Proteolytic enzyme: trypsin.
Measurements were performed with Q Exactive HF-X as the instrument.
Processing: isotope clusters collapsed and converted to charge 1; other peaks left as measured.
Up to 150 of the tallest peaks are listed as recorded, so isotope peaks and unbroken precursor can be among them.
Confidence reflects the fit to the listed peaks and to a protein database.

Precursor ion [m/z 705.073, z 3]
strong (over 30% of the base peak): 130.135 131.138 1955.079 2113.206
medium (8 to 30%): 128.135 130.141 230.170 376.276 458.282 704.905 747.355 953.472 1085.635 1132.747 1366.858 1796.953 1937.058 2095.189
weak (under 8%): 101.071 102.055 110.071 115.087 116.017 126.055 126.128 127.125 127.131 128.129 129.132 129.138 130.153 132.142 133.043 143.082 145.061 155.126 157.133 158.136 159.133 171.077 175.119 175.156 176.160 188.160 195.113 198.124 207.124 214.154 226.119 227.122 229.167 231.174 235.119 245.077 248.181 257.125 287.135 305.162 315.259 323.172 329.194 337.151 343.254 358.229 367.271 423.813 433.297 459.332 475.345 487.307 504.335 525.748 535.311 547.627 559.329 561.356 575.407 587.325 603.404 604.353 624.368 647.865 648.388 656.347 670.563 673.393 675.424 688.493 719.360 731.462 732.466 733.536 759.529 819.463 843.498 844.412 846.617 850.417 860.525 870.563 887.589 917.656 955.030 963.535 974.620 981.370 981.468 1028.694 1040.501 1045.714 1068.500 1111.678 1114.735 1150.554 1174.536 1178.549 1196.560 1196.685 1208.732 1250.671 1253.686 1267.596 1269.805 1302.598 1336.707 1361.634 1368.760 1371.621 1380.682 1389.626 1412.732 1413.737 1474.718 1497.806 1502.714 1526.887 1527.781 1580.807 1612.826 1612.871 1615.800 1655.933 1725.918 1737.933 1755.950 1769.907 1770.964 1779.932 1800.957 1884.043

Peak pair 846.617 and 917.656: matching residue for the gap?
For a gap of 71.039, the match is alanine (A), with residue mass 71.037.

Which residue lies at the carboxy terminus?
Lysine, i.e. K.

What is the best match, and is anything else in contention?
[+229.1629]-LDEC[+57.0215]PHSQALK[+229.1629]K[+229.1629]
Assignment confidence: very high
Lower-ranked matches: none in contention

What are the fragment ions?
101.071: imm(Q); 102.055: imm(E); 110.071: imm(H); 126.128: tag reporter; 127.125: tag reporter; 127.131: tag reporter; 128.129: tag reporter; 128.135: tag reporter; 129.132: tag reporter; 129.138: tag reporter; 130.135: tag reporter; 130.141: tag reporter; 131.138: tag reporter; 132.142: tag reporter iso1; 133.043: imm(C(cam)); 230.170: tag ion; 231.174: tag ion iso1; 287.135: internal SQA; 315.259: a1; 343.254: b1; 367.271: y2++; 376.276: y1; 423.813: y3++; 458.282: b2; 459.332: y4++; 525.748: b7-H2O++; 559.329: a3; 587.325: b3; 675.424: y8-NH3++; 719.360: a4; 733.536: y2; 747.355: b4; 819.463: y10-H2O++; 844.412: b5; 846.617: y3; 917.656: y4; 953.472: a6; 981.468: b6; 1028.694: y5-NH3; 1040.501: a7; 1045.714: y5; 1068.500: b7; 1114.735: y6-H2O; 1132.747: y6; 1178.549: b8-H2O; 1196.560: b8; 1267.596: b9; 1269.805: y7; 1366.858: y8; 1380.682: b10; 1526.887: y9; 1655.933: y10; 1737.933: b11; 1770.964: y11; 2113.206: prec

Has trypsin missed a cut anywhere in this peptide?
1, located after K11.

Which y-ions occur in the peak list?
y1, y2, y3, y4, y5, y6, y7, y8, y9, y10 and y11.

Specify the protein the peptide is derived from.
Anterior gradient protein 2 homolog (AGR2, O95994), residues 78 to 89.

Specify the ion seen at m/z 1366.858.
m/z 1366.858 is due to y8, that is, the last 8 residues (PHSQALKK), charge 1+.